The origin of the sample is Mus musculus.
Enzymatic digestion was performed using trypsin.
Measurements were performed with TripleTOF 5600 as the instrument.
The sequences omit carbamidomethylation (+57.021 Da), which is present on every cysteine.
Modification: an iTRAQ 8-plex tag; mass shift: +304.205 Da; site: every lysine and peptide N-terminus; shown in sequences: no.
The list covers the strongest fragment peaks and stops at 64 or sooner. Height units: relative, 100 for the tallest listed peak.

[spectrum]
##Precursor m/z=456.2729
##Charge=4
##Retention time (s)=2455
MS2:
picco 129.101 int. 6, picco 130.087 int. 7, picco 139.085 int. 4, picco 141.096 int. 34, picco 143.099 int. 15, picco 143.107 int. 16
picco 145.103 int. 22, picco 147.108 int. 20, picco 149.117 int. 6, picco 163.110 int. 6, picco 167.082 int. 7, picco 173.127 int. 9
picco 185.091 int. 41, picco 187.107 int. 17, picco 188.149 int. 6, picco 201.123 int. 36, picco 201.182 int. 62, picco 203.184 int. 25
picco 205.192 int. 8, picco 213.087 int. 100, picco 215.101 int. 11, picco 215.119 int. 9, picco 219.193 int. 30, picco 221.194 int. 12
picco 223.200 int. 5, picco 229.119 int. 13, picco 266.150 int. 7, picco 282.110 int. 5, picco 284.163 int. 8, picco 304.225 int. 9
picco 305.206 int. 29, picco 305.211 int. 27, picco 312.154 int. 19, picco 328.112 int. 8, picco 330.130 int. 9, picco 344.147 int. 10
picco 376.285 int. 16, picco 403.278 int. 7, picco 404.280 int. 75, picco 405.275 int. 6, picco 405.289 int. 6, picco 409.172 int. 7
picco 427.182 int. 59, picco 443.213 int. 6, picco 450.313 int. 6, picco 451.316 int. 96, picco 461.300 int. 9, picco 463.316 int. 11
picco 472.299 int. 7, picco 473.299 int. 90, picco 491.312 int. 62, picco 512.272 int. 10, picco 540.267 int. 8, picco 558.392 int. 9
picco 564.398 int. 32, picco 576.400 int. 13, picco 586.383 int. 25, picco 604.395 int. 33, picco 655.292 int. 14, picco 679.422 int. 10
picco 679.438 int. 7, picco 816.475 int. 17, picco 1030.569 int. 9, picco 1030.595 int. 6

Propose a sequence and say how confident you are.
#1 VSLPDVDLDLK: 99%

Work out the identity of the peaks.
ion	m/z
y1	451.316
b2-H2O	473.299
b1	404.280
b2	491.312
internal-PDVD	427.182
b3	604.395
y2	564.398
cleaved tag	305.211
b3-H2O	586.383
internal-PDV	312.154
b5	816.475
a1	376.285
internal-PDVDLD	655.292
a3	576.400
a2	463.316
y3	679.422
internal-DLD	344.147
internal-DVD	330.130
b7	1030.569
internal-PDVDL	540.267
internal-DVDL	443.213

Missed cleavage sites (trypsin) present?
Count: 0.

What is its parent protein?
AHNAK nucleoprotein (Ahnak, E9Q616), residues 1066 to 1076.

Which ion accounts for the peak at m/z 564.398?
At m/z 564.398: y2, corresponding to the last 2 residues (LK), charge 1+.

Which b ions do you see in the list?
b1, b2, b3, b5 and b7.